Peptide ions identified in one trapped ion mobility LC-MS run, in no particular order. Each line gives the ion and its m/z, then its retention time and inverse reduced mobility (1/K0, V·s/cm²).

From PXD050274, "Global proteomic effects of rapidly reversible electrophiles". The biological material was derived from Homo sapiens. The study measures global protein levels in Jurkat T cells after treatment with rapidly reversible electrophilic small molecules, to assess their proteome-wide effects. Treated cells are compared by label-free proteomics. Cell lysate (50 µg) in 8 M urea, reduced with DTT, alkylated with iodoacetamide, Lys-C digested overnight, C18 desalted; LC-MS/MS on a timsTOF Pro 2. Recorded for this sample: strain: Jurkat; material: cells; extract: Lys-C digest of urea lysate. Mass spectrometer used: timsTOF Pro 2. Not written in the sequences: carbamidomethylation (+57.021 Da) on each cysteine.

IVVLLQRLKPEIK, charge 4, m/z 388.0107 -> 1/K0 0.724, RT 33.4 min
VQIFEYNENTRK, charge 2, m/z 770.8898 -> 1/K0 1.018, RT 26.4 min
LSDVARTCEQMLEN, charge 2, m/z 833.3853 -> 1/K0 1.022, RT 28.4 min
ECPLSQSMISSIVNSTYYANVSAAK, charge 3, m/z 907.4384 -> 1/K0 1.071, RT 46.7 min
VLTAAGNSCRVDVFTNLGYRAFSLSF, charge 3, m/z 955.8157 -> 1/K0 1.005, RT 47.8 min
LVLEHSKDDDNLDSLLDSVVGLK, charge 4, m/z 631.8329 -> 1/K0 0.863, RT 45.5 min
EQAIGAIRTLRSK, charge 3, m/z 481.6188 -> 1/K0 0.739, RT 22.5 min
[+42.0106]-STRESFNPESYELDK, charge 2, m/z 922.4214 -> 1/K0 1.078, RT 32.0 min
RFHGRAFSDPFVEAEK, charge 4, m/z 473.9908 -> 1/K0 0.795, RT 26.0 min
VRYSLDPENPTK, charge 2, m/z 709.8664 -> 1/K0 0.952, RT 24.3 min
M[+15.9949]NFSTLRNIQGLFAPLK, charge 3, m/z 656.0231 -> 1/K0 0.847, RT 42.7 min
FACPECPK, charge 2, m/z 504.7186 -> 1/K0 0.814, RT 20.3 min
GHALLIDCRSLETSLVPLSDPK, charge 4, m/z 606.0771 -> 1/K0 0.865, RT 38.5 min
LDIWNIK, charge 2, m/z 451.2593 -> 1/K0 0.759, RT 37.6 min
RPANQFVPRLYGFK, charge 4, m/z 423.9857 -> 1/K0 0.737, RT 31.1 min
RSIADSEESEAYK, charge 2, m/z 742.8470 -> 1/K0 0.939, RT 18.9 min
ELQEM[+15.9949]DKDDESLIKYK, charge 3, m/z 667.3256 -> 1/K0 0.898, RT 24.6 min
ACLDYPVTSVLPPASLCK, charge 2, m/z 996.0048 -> 1/K0 1.163, RT 40.3 min
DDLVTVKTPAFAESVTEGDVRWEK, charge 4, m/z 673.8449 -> 1/K0 0.921, RT 37.1 min
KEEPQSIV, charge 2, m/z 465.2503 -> 1/K0 0.754, RT 22.3 min
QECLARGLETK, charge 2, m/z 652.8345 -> 1/K0 0.933, RT 21.0 min
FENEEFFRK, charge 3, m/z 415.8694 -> 1/K0 0.705, RT 26.6 min
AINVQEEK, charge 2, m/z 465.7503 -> 1/K0 0.776, RT 17.5 min
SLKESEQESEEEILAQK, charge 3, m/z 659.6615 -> 1/K0 0.880, RT 26.9 min
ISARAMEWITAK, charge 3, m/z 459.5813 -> 1/K0 0.725, RT 31.8 min
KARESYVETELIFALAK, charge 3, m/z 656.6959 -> 1/K0 0.833, RT 38.8 min
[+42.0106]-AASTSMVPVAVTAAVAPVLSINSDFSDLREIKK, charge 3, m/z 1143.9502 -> 1/K0 1.190, RT 53.2 min
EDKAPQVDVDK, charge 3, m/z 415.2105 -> 1/K0 0.734, RT 17.9 min
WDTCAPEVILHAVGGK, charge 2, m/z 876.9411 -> 1/K0 1.124, RT 40.0 min
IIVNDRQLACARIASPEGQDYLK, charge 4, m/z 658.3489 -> 1/K0 0.917, RT 31.3 min